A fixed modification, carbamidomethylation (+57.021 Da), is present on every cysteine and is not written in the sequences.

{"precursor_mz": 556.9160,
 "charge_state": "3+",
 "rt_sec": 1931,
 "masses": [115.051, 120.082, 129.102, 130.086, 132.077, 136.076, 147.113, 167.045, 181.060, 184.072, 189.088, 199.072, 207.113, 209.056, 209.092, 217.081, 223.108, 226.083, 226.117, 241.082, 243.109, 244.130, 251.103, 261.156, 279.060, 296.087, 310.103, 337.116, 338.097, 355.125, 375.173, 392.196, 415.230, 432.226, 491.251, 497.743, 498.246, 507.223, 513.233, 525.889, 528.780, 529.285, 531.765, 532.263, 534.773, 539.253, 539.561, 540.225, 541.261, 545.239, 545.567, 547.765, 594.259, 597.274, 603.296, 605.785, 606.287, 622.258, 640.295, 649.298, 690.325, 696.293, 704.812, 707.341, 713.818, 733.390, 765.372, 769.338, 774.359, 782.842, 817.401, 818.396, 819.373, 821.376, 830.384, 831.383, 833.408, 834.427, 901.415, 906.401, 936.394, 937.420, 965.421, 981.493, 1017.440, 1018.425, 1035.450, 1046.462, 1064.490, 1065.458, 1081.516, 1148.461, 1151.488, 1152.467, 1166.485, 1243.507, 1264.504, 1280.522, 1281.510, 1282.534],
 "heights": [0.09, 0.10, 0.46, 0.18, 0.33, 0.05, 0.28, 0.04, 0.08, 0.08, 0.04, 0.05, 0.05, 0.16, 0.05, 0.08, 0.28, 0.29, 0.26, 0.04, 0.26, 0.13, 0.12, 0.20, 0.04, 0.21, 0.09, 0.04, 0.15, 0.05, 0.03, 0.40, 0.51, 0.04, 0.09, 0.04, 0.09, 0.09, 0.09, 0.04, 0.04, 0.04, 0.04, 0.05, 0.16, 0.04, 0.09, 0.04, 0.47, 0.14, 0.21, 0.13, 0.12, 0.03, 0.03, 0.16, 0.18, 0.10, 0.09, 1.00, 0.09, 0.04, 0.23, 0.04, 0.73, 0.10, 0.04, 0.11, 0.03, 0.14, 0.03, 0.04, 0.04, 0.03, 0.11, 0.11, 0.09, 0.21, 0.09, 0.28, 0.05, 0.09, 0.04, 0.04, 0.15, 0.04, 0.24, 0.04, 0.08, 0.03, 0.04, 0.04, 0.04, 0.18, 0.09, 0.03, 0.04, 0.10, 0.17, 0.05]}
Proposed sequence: NQESESMRLSDMNK (0.99)
Precursor mass error: +1.1 ppm; Organism: Homo sapiens; Order not fixed by the main ion series: N1-Q2
Matched peaks: 147.113 y1+ | 261.156 y2+ | 392.196 y3+ | 507.223 y4+ | 594.259 y5+ | 707.341 y6+ | 432.226 y7++ | 497.743 y8++ | 1081.516 y9+ | 541.261 y9++ | 605.785 y10++ | 649.298 y11++ | 713.818 y12++ | 243.109 b2+ | 129.102 y1-H2O+ | 130.086 y1-NH3+ | 244.130 y2-NH3+ | 375.173 y3-NH3+ | 1064.490 y9-NH3+ | 597.274 y10-NH3++ | 640.295 y11-H2O++ | 704.812 y12-H2O++ | 769.338 y13-NH3++ | 226.083 b2-NH3+ | 355.125 b3-NH3+ | 189.088 int. ES-CO | 199.072 int. ES-H2O | 217.081 int. ES | 606.287 y10++ isotope

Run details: The biological source of the sample is Homo sapiens. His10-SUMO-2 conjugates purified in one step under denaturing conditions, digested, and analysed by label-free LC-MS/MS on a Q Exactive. Sample details: strain: U2OS; treatment: hydroxyurea; time: 24 h; extract: His10-SUMO-2 conjugate purification (denaturing). Proteins were subjected to digestion with trypsin. MS/MS fragmentation: HCD.